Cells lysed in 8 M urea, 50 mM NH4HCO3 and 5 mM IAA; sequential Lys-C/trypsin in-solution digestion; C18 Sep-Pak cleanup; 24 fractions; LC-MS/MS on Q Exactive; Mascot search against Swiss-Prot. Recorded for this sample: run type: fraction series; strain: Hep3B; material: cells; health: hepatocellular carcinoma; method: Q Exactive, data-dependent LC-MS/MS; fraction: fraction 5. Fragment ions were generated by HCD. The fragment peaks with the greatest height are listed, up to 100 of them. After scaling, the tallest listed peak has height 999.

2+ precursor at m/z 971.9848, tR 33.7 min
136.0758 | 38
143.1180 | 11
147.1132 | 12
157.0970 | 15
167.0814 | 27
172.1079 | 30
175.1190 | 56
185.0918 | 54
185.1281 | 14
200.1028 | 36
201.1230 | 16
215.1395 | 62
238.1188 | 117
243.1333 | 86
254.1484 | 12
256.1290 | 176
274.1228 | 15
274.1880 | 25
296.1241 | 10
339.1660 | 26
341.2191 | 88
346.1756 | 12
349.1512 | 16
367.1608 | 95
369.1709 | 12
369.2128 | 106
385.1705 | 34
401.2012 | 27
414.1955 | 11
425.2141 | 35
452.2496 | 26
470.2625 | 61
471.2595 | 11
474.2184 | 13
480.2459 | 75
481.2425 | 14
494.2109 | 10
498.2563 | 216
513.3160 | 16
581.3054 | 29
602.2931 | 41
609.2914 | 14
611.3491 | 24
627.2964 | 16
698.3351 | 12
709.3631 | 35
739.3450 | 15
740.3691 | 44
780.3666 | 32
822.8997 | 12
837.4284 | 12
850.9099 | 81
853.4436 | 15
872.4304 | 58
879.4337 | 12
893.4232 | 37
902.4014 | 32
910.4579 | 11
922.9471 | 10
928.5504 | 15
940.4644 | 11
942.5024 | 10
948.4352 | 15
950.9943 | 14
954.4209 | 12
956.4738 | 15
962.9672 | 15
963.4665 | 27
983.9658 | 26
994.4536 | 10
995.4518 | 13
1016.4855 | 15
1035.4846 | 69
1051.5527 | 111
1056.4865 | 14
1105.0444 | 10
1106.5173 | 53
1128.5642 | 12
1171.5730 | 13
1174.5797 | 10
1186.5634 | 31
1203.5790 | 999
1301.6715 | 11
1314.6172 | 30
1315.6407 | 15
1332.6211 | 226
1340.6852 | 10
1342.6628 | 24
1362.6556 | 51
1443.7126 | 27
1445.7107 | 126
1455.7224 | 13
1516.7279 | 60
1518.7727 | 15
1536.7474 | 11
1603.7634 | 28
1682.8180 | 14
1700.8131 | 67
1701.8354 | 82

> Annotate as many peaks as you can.
y1 (175.1190), y3 (425.2141), y5 (581.3054), y6 (709.3631), y7 (872.4304), y8 (1035.4846), y9 (1106.5173), y10 (1203.5790), y10++ (602.2931), y11 (1332.6211), y12 (1445.7107), y13 (1516.7279), y14 (1603.7634), y15 (1700.8131), y15++ (850.9099), b2 (243.1333), b5 (498.2563), b6 (611.3491), b7 (740.3691), b8 (837.4284), b12 (1362.6556), b14 (1518.7727), y10-NH3 (1186.5634), y11-H2O (1314.6172), y15-H2O (1682.8180), b5-H2O (480.2459), a2 (215.1395), a5 (470.2625), prec-H2O++ (962.9672), prec-NH3++ (963.4665), int(GV) (157.0970), int(PS-H2O) (167.0814), int(PS) (185.0918), int(AL) (185.1281), int(PSA-H2O) (238.1188), int(PSA) (256.1290), int(YQG) (349.1512), int(PSAL) (369.2128), int(EPSA) (385.1705), int(SALE) (401.2012), imm Y (136.0758)

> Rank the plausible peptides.
IEPSALEPAYYQGVYSR 0.99

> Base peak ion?
The ion at m/z 1203.5790 is y10, corresponding to the last 10 residues (PAYYQGVYSR), charge 1+.

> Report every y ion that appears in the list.
y1, y3, y5, y6, y7, y8, y9, y10, y11, y12, y13, y14 and y15.

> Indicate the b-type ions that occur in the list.
b2, b5, b6, b7, b8, b12 and b14.

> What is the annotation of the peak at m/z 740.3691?
mz=740.3691; ion=b7; description=the first 7 residues (IEPSALE), charge 1+